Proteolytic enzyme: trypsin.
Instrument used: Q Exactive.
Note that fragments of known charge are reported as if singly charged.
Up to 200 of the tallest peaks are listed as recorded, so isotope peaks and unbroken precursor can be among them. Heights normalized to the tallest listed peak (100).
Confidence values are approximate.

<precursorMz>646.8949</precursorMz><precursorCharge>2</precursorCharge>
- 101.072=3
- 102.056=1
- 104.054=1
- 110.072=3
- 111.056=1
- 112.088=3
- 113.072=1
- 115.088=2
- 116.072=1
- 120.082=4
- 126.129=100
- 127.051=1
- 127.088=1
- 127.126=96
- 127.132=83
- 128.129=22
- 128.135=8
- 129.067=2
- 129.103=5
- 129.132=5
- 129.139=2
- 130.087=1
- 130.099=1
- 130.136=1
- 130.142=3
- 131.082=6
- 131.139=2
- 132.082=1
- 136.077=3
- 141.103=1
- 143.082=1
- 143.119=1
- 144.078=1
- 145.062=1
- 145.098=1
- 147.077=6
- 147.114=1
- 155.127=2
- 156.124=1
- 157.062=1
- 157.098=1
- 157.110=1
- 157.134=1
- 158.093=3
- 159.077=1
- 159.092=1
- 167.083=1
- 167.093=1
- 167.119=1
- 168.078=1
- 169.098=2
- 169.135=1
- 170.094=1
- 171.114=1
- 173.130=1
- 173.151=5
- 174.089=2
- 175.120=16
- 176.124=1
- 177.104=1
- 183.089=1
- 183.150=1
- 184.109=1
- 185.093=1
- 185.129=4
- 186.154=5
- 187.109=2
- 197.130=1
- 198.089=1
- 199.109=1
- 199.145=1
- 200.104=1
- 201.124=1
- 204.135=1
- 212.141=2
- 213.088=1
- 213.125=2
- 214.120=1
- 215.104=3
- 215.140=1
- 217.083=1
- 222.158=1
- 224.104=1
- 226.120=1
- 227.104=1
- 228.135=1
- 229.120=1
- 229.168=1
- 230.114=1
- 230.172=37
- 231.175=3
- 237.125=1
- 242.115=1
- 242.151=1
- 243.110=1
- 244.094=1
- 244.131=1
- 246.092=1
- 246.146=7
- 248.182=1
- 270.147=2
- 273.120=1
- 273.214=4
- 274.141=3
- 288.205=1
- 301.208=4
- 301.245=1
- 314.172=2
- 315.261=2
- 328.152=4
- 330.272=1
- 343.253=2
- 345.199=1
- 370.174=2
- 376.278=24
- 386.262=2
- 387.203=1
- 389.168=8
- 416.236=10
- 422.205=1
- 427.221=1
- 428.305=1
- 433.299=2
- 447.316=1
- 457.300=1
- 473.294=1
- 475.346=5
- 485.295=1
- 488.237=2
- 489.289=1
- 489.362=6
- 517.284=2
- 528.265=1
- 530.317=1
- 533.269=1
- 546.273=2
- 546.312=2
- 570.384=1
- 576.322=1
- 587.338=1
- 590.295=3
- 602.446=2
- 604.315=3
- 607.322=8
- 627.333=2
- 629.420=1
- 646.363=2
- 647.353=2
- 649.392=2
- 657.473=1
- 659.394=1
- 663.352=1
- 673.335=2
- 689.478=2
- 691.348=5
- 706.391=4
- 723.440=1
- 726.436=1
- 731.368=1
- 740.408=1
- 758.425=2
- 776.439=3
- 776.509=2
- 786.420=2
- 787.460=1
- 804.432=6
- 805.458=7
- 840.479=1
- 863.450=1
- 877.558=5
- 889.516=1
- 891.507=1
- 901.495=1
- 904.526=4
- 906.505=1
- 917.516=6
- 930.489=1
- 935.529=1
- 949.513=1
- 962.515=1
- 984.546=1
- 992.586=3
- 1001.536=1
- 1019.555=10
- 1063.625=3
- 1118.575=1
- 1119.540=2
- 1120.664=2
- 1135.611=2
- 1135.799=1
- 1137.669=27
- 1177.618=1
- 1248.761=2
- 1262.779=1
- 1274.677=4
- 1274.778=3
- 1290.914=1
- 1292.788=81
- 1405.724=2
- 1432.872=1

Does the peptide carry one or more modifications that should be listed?
Yes (a TMT 6/10/11-plex tag on the N-terminus and a TMT 6/10/11-plex tag on K8).

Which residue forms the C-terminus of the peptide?
K = lysine.

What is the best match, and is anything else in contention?
- [+229.1629]-ADTSSLIK[+229.1629]: 99%

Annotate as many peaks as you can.
- tag reporter, 126.129
- tag reporter, 127.126
- tag reporter, 127.132
- precursor, 1292.788
- tag ion, 230.172
- y1, 376.278
- tag reporter, 128.129
- b2, 416.236
- tag reporter, 128.135
- b6, 804.432
- y2, 489.362
- b7, 917.516
- y6, 877.558
- b5, 691.348
- tag reporter, 129.132
- b1, 301.208
- a1, 273.214
- tag reporter, 130.142
- y7, 992.586
- a6, 776.439
- tag ion isotope, 231.175
- b4, 604.315
- y4, 689.478
- tag reporter, 129.139
- y5, 776.509
- tag reporter, 131.139
- y3, 602.446
- b3, 517.284
- b6-H2O, 786.420
- b5-H2O, 673.335
- tag reporter, 130.136
- a5, 663.352
- a3, 489.289
- a7, 889.516
- a4, 576.322

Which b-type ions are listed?
b1, b2, b3, b4, b5, b6 and b7.

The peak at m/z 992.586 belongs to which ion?
The peak at m/z 992.586 belongs to y7, i.e. the last 7 residues (DTSSLIK), charge 1+.

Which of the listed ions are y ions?
y1, y2, y3, y4, y5, y6 and y7.

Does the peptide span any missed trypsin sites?
No, none.